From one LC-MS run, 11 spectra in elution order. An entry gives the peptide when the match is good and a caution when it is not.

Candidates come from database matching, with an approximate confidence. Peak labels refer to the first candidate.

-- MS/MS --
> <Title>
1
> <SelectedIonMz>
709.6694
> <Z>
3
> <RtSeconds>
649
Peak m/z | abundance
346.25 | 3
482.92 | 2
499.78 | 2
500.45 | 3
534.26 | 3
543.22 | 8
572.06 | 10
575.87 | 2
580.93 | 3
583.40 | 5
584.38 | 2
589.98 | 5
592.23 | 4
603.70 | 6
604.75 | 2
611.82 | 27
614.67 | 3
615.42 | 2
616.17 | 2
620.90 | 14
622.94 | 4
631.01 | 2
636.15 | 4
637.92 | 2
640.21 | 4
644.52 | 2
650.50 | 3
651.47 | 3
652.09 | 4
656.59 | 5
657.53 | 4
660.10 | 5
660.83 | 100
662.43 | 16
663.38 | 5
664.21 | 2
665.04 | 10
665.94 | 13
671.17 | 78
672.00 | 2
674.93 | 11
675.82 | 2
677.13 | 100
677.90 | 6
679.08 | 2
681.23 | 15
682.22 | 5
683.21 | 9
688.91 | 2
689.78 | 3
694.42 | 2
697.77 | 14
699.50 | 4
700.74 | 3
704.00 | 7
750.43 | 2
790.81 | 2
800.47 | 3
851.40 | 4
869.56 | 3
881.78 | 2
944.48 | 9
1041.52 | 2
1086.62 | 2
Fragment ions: 346.25 is y4 | 681.23 is y7 +PTH | 592.23 is y11++ | 500.45 is b3 +(+229.16)-QAA | 699.50 is b5 +QA | 800.47 is b6 +T | 944.48 is b8 +GS | 1041.52 is b9 +P | 589.98 is b10++ +H | 851.40 is y9-H3PO4 | 665.94 is y14-H3PO4++ | 674.93 is b12-H3PO4++ | 677.13 is precursor-H3PO4+++ | 682.22 is y7 M+1
Putative peptide: (+229.16)-QAAQATGSPHTS(+79.97)PTHGGGR (95%)
Precursor error: +0.3 ppm
Backbone bonds with an ion: 8 of 18
Neutral mass: 2125.986 Da
Residues whose order the peaks leave open: Q1-A3, Q4-A5, G7-S8, T11-S12, P13-H15, G16-R19

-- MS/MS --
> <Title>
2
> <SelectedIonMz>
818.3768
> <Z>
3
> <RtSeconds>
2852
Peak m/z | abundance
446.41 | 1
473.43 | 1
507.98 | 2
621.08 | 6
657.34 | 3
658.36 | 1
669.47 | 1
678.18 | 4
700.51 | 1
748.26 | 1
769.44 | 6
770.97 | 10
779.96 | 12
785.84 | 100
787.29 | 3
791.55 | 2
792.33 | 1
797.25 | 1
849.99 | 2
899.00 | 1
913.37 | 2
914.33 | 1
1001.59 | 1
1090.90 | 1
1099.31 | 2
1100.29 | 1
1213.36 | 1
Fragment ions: 657.34 is y6 | 621.08 is y9++ +PEK(+229.16) | 678.18 is y10++ +N | 770.97 is y12++ +GE | 1099.31 is b8 | 785.84 is precursor-H3PO4+++ | 658.36 is y6 M+1 | 1100.29 is b8 M+1
Putative peptide: (+229.16)-SEANS(+79.97)N(+0.98)GENPEK(+229.16)PGC(+57.02)PAR (60%)
Neutral mass: 2452.109 Da

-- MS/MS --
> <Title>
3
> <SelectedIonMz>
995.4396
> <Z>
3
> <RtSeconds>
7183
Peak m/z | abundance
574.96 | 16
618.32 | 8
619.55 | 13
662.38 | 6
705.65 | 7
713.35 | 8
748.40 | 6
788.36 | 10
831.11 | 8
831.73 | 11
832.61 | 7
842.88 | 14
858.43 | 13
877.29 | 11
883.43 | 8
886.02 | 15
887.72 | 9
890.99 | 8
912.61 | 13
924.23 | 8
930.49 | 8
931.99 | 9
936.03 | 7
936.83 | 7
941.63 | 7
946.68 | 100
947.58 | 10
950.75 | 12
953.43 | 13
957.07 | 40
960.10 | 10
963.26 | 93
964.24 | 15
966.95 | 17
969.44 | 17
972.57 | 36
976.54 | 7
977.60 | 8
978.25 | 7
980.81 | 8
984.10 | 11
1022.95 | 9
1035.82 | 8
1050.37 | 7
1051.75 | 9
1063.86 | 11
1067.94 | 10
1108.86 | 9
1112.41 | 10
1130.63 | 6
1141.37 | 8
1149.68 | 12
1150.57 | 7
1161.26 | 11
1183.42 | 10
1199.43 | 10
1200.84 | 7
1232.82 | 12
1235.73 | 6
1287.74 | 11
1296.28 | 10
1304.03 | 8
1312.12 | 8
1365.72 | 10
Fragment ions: 1051.75 is y8 | 574.96 is y9++ +P | 1235.73 is y10 +S | 618.32 is y10++ | 957.07 is y16++ | 1199.43 is b8 | 831.73 is b12++ | 966.95 is b15++ +SSP | 748.40 is y5-NH3 | 1130.63 is y9-H2O | 972.57 is b7-H3PO4 | 953.43 is b16-H3PO4++
Putative peptide: (+229.16)-ETC(+57.02)S(+79.97)PVSEGEEFSSPATNTC(+57.02)GAK(+229.16) selected as M+1 (45%) or (+229.16)-ET(+79.97)C(+57.02)SPVSEGEEFSSPATNTC(+57.02)GAK(+229.16) selected as M+1 (5%)
Neutral mass: 2983.297 Da (M+1 peak)

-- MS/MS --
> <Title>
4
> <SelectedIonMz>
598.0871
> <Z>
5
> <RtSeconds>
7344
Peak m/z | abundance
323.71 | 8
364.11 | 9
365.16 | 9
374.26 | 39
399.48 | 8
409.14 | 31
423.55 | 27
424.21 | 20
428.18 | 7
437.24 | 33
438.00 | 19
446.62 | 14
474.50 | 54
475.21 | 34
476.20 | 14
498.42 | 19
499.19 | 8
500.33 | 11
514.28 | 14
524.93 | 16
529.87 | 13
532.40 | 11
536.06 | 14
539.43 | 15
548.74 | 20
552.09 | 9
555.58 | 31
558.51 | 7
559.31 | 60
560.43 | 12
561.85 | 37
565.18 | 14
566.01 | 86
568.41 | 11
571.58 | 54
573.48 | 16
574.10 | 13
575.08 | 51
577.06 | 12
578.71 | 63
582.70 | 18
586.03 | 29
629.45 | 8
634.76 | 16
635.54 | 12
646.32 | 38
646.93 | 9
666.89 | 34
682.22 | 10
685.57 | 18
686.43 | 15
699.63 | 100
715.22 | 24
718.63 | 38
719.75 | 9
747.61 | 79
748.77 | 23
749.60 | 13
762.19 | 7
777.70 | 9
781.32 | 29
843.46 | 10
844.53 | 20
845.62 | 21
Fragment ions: 699.63 is y14+++ | 646.32 is b4 | 323.71 is b4++ | 762.19 is y10-H3PO4++ | 586.03 is b10-H3PO4++ or y7-H3PO4++ | 629.45 is y4-H3PO4 or y12+++ | 718.63 is y15+++ or y8++ | 578.71 is precursor-H3PO4^5
Putative peptide: (+229.16)-TESVTSGPLS(+79.97)PEGS(+79.97)PSK(+229.16)S(+79.97)PSK(+229.16) (25%) or (+229.16)-TESVTS(+79.97)GPLSPEGS(+79.97)PSK(+229.16)S(+79.97)PSK(+229.16) (15%) or (+229.16)-TESVTS(+79.97)GPLS(+79.97)PEGSPSK(+229.16)S(+79.97)PSK(+229.16) (15%) or (+229.16)-TESVTS(+79.97)GPLSPEGSPS(+79.97)K(+229.16)S(+79.97)PSK(+229.16) (5%)
Neutral mass: 2985.399 Da

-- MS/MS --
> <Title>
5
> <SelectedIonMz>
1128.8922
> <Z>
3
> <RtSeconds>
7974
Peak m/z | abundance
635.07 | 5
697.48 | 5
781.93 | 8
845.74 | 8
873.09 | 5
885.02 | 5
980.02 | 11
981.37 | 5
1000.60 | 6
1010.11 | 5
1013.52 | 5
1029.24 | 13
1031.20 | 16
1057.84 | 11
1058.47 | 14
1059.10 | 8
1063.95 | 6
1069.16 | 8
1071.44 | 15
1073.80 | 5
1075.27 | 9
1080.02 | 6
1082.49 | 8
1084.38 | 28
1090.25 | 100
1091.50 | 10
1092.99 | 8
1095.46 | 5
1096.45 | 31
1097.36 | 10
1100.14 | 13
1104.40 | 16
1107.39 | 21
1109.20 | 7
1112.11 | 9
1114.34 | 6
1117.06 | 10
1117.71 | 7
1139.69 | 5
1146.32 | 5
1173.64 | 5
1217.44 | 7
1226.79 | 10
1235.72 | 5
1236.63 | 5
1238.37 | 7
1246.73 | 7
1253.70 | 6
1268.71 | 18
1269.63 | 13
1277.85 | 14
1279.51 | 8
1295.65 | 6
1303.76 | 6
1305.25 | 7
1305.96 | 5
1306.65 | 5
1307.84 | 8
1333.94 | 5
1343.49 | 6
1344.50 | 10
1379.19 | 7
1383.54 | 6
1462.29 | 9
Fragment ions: 697.48 is y4 | 1236.63 is y9 | 1058.47 is y20++ | 1139.69 is b8 | 1268.71 is b9 +E | 845.74 is b14++ | 1031.20 is b19++ | 1344.50 is b25++ | 1277.85 is b24-H2O++ | 1269.63 is b9 M+1
Putative peptide: (+229.16)-TSLPQHVM(+15.99)EPPVGAAAAGTSGSS(+79.97)LDSFSK(+229.16) selected as M+1 (30%) or (+229.16)-TSLPQHVM(+15.99)EPPVGAAAAGTSGSSLDS(+79.97)FSK(+229.16) selected as M+1 (15%) or (+229.16)-TSLPQHVM(+15.99)EPPVGAAAAGTSGSSLDSFS(+79.97)K(+229.16) selected as M+1 (15%) or (+229.16)-TSLPQHVM(+15.99)EPPVGAAAAGTSGS(+79.97)SLDSFSK(+229.16) selected as M+1 (10%)
Neutral mass: 3383.655 Da (M+1 peak)

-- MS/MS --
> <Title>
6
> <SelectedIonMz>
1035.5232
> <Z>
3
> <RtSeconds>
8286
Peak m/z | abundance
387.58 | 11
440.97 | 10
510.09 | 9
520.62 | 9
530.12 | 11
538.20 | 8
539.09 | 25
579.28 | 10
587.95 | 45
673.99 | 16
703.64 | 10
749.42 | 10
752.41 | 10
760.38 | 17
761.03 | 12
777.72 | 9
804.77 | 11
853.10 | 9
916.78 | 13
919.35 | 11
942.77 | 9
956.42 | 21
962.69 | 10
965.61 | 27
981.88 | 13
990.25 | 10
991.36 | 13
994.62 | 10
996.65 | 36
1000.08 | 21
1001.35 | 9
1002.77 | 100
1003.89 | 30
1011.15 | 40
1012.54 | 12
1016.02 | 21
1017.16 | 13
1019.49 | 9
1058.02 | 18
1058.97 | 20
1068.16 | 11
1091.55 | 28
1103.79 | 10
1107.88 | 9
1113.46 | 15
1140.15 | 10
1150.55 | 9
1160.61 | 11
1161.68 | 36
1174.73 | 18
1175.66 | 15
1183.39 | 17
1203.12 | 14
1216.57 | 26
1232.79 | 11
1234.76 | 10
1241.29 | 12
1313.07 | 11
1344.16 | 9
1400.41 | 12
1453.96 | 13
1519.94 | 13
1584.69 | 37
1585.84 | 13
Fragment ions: 990.25 is y8 | 1216.57 is y10 +LL | 1400.41 is y12 +SP | 1584.69 is y14 +PS | 965.61 is y17++ +PFT | 1058.97 is y19++ +SV | 1174.73 is b8 | 587.95 is b8++ | 1519.94 is b11 +PFT | 760.38 is b11++ | 1001.35 is b16++ | 1344.16 is b22-H3PO4++ | 916.78 is y16++ or y17-H3PO4++ | 1002.77 is precursor-H3PO4+++ | 1175.66 is b8 M+1 | 1585.84 is y14 M+1
Putative peptide: (+229.16)-K(+229.16)GVSASSVPFTPSSPLLSC(+57.02)S(+79.97)QEGSR selected as M+1 (35%) or (+229.16)-K(+229.16)GVSASSVPFTPSSPLLS(+79.97)C(+57.02)SQEGSR selected as M+1 (35%) or (+229.16)-K(+229.16)GVSASSVPFTPSSPLLSC(+57.02)SQEGS(+79.97)R selected as M+1 (15%)
Neutral mass: 3103.548 Da (M+1 peak)

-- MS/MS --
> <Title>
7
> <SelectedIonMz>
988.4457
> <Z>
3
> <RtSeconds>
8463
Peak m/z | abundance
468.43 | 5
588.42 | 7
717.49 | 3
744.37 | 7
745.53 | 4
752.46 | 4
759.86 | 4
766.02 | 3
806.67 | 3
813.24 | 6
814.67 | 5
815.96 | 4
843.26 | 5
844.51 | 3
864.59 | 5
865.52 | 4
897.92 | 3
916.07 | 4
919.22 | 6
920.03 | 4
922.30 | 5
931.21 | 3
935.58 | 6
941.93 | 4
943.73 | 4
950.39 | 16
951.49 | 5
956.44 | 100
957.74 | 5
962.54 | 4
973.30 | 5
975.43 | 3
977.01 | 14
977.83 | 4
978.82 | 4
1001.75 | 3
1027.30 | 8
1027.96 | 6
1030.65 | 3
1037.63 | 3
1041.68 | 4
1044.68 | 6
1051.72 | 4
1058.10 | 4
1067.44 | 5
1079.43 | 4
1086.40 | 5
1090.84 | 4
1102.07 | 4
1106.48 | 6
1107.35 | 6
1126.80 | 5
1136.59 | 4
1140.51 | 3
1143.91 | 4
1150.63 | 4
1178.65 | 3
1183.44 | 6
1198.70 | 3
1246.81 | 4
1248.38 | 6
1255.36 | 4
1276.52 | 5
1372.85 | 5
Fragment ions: 759.86 is y12++ | 1136.59 is y19++ | 1276.52 is b8
Putative peptide: (+229.16)-DC(+57.02)WDNQEVPALS(+79.97)TC(+57.02)SNANIFRR selected as M+1 (15%) or (+229.16)-MSDSLWTALSNFSMPS(+79.97)FPGGSMFR selected as M+1 (15%) or (+229.16)-MSDSLWTALSNFSMPSFPGGS(+79.97)MFR selected as M+1 (10%) or (+229.16)-MSDSLWTALSNFS(+79.97)MPSFPGGSMFR selected as M+1 (10%)
Neutral mass: 2962.315 Da (M+1 peak)

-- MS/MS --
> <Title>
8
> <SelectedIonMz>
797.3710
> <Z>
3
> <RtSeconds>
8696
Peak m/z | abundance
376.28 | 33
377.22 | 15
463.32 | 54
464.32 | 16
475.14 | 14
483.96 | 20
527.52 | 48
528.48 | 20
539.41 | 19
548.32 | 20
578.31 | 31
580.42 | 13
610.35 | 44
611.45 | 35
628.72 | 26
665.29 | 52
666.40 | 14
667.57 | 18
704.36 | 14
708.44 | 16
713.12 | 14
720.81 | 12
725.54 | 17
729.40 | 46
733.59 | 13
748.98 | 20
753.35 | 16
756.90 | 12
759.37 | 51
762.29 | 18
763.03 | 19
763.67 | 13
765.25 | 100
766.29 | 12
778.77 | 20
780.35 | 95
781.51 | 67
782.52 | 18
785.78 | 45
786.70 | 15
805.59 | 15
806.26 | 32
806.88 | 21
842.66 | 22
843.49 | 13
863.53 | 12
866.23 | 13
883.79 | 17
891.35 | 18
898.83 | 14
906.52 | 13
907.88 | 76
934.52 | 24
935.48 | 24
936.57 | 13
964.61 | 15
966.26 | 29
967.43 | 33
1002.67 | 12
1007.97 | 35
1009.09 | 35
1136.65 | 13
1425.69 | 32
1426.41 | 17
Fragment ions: 376.28 is y1 +K(+229.16) | 463.32 is y2 +S | 578.31 is y3 +D | 665.29 is y4 +S | 780.35 is y5 +D | 483.96 is y6++ +W | 725.54 is b5 | 1136.65 is b8 +ES(+79.97)D | 713.12 is b10++ +C(+57.02)Q | 806.26 is b11++ +W | 863.53 is b12++ +D | 964.61 is b14++ +SD | 1007.97 is b15++ +S | 756.90 is b11-H3PO4++ | 464.32 is y2 M+1 | 666.40 is y4 M+1
Putative peptide: (+229.16)-ALLTPES(+79.97)DC(+57.02)QWDSDSK(+229.16) (55%) or (+229.16)-ALLT(+79.97)PESDC(+57.02)QWDSDSK(+229.16) (40%)
Neutral mass: 2389.091 Da

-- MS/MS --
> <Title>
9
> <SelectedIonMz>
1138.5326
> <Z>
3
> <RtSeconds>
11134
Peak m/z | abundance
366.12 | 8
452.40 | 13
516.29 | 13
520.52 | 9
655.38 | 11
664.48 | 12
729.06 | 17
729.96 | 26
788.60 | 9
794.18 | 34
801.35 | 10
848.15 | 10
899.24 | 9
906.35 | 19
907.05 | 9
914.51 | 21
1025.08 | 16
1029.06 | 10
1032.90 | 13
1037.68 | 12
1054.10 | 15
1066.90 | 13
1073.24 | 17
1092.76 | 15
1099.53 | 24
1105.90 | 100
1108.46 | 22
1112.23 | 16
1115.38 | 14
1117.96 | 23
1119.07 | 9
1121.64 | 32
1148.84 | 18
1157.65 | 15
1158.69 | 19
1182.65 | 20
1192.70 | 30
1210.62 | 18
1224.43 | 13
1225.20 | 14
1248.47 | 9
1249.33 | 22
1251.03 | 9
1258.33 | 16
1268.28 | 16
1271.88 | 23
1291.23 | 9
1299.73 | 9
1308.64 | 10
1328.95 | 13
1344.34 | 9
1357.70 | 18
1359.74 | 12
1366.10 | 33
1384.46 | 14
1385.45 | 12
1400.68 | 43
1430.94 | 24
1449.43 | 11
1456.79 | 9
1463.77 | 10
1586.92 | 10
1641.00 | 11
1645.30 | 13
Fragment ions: 516.29 is y4 | 899.24 is y7 +TDS(+79.97) | 1099.53 is y9 +SL | 1359.74 is y11 +ME | 664.48 is b7++ | 1456.79 is b8 +E | 729.06 is b8++ | 1157.65 is b15++ | 1308.64 is b18++ +SLT | 1366.10 is b19++ +D | 1449.43 is b20++ +S(+79.97) | 1400.68 is b20-H3PO4++ | 1037.68 is a5 | 801.35 is y7-H3PO4 or y13++ | 914.51 is y15++ or y8-H3PO4 | 1105.90 is precursor-H3PO4+++
Putative peptide: (+229.16)-K(+229.16)TTLYFDEEPELEMESLTDS(+79.97)PEDR selected as M+1 (75%)
Neutral mass: 3412.576 Da (M+1 peak)

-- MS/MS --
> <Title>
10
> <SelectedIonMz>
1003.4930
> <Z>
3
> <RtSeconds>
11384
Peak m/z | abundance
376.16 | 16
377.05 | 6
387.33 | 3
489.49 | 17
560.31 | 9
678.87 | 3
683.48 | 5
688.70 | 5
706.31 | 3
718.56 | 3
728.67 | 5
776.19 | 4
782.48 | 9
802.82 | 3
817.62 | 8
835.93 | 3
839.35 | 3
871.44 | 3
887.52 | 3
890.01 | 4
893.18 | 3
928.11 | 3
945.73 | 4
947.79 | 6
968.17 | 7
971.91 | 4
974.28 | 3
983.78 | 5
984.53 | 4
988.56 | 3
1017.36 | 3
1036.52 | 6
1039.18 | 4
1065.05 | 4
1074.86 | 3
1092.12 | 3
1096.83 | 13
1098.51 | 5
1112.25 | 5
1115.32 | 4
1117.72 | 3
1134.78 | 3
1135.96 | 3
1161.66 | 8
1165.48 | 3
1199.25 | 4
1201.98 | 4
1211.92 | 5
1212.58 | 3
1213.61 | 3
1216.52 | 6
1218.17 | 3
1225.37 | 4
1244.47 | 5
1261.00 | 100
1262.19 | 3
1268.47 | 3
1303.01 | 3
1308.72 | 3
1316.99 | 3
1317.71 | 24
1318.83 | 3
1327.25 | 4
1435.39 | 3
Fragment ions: 376.16 is y1 +K(+229.16) | 489.49 is y2 +I | 560.31 is y3 +A | 688.70 is y4 +Q | 817.62 is y5 +E | 718.56 is b11++ | 782.48 is b12++ +Q | 1096.83 is b17++ | 1261.00 is b20++ +EQA | 1112.25 is b18-H3PO4++ | 1211.92 is b20-H3PO4++
Putative peptide: (+229.16)-VPS(+79.97)PVSSEDDLQEEEQLEQAIK(+229.16) (55%) or (+229.16)-VPSPVS(+79.97)SEDDLQEEEQLEQAIK(+229.16) (20%) or (+229.16)-VPSPVSS(+79.97)EDDLQEEEQLEQAIK(+229.16) (15%)
Neutral mass: 3007.457 Da

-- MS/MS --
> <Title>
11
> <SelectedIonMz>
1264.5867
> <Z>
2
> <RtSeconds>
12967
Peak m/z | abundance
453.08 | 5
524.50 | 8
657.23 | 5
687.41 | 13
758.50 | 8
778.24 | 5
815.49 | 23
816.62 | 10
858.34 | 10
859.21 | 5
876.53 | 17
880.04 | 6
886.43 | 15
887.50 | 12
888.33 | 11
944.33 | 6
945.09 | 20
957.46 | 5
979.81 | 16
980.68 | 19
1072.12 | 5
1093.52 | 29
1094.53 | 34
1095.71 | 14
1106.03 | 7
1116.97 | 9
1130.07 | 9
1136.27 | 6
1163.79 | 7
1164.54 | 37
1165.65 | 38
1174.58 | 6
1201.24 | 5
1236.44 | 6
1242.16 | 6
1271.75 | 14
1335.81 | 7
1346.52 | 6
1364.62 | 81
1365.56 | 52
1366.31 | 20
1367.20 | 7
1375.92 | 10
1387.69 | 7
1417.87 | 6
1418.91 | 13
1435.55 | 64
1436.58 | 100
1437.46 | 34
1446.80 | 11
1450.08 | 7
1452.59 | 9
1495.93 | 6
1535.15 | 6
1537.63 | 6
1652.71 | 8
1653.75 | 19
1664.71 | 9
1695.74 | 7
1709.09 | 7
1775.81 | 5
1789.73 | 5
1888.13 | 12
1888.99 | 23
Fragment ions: 1093.52 is y9 | 1164.54 is y10 +A | 1652.71 is y14 | 876.53 is b5 | 1364.62 is b9 | 1435.55 is b10 +A | 1888.13 is b14 | 1537.63 is y13-H2O | 778.24 is b5-H3PO4 | 858.34 is b5-H2O | 1346.52 is b9-H2O | 1789.73 is b14-H3PO4 | 859.21 is b5-H2O M+1 | 1365.56 is b9 M+1
Putative peptide: (+229.16)-TFC(+57.02)GT(+79.97)PDYIAPEIIAYQPY (35%) or (+229.16)-T(+79.97)FC(+57.02)GTPDYIAPEIIAYQPY (5%)
Neutral mass: 2527.159 Da

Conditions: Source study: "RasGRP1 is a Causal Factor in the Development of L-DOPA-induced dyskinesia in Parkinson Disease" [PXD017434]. Species: Mus musculus. The study asks how striatal RasGRP1 contributes to L-DOPA-induced dyskinesia in a 6-hydroxydopamine lesioned mouse model of Parkinson disease. Striatum from wild type and RasGRP1 knockout mice treated with L-DOPA was analysed by TMT-labelled phosphoproteomics, with both genotypes multiplexed in each plex. Conditions of this sample: material: striatum; treatment: L-DOPA; extract: phosphopeptide enrichment (Fe-NTA). For digestion, trypsin was used. Recorded with CID fragmentation (instrument: Orbitrap Fusion). Low-resolution MS/MS; allow 0.5 m/z on fragment masses.